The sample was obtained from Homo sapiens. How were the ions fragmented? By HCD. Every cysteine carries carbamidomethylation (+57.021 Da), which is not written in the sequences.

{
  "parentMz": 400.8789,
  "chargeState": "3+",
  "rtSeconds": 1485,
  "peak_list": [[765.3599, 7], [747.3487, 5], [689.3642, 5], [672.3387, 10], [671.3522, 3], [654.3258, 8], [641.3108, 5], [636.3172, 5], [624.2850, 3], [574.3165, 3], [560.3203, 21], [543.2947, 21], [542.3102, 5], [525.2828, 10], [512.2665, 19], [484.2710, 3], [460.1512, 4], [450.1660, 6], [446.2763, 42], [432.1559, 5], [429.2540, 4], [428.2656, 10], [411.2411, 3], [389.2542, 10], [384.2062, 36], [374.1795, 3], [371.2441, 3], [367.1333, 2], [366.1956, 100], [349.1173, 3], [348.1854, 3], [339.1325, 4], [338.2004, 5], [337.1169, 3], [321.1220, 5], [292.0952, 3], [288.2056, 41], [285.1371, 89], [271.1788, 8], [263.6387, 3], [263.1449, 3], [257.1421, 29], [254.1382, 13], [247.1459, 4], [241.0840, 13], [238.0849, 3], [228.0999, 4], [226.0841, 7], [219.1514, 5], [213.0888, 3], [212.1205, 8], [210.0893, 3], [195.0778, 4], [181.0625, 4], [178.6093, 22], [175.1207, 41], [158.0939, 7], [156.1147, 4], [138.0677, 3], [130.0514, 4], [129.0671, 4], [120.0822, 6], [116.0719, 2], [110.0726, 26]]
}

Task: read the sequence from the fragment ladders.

Precursor neutral mass is 1199.615 Da (m/z 400.8789, charge state 3+).

Starting from water plus a proton (19.018), the y series reads from the C-terminus:
y1 175.1207: +156.1029 = R
y2 288.2056: +113.0849 = L/I
y3 389.2542: +101.0486 = T
y4 446.2763: +57.0221 = G
y5 560.3203: +114.0440 = N
y6 689.3642: +129.0439 = E
From the final y ion to the full peptide (MH+): 511.26 = residues not identified by this step

b series, N-terminal residue first, counted from a proton (1.007):
b2 285.1371: +284.1298 = maybe F + H; order not shown
b3 384.2062: +99.0691 = V
b4 512.2665: +128.0603 = Q
b5 641.3108: +129.0443 = E

That gives [284.1298 Da]VQENGTLR; these steps do not settle the rest. L is written for L/I.

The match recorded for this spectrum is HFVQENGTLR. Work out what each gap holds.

Gap 284.1298 -> HF (284.127)
Peptide mass: 1199.605 Da (calculated).

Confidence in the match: 0.99
Peak assignments: 110.07 = imm H | 120.08 = imm F | 158.09 = y1-NH3 | 175.12 = y1 | 219.15 = internal FV-CO | 247.15 = internal FV | 257.14 = a2 | 271.18 = y2-NH3 | 285.14 = b2 | 288.21 = y2 | 366.20 = b3-H2O | 371.24 = y3-H2O | 384.21 = b3 | 389.25 = y3 | 428.27 = y4-H2O | 429.25 = y4-NH3 | 446.28 = y4 | 484.27 = a4 | 512.27 = b4 | 542.31 = y5-H2O | 543.29 = y5-NH3 | 560.32 = y5 | 624.29 = b5-NH3 | 641.31 = b5 | 671.35 = y6-H2O | 672.34 = y6-NH3 | 689.36 = y6